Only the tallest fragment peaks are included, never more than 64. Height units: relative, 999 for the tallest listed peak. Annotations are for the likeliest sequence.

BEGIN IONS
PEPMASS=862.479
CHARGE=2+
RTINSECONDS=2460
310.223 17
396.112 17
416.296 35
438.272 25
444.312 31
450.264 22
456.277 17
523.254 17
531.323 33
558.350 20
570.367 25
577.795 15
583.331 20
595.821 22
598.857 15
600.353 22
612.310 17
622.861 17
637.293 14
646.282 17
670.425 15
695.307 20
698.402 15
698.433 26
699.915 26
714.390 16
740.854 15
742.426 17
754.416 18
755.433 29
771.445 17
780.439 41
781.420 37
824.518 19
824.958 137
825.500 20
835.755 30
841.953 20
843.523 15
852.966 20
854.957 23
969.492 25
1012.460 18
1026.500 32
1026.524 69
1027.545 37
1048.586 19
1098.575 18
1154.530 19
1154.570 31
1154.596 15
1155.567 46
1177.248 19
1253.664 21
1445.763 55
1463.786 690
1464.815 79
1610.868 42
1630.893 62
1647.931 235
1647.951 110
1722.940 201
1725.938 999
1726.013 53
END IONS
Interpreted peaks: 416.296 = y3+ | 531.323 = y4+ | 781.420 = y6+ | 969.492 = y8+ | 1026.524 = y9+ | 1154.570 = y10+ | 577.795 = y10++ | 1253.664 = y11+ | 1463.786 = y13+ | 1610.868 = y14+ | 570.367 = b5+ | 698.433 = b6+ | 755.433 = b7+ | 600.353 = y5-H2O+ | 1445.763 = y13-H2O+ | 670.425 = a6+ | 438.272 = int(PIVQ)
Best candidate: LFPIVQGSTYSDLRK
Match probability: 99%
Mods: none
Chemical formula: C79H126N20O23
Share of listed intensity explained: 31%
Bond coverage: 9 of 14
Protein match: Queuine tRNA-ribosyltransferase (tgt, A0A3M7TC84)
Residues: 189-203
Taxon: Chryseobacterium nematophagum
Precursor neutral mass: 1722.943 Da
Order not fixed by the main ion series: P3-I4, S8-T9, Y10-S11, L13-K15

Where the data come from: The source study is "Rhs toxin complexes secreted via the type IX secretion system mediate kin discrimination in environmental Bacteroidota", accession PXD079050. Organism of origin: Chryseobacterium nematophagum. Experimental condition: material: culture supernatant (secreted proteins); time: overnight culture; extract: TCA precipitation. The digesting enzyme was trypsin. Instrument used: timsTOF HT.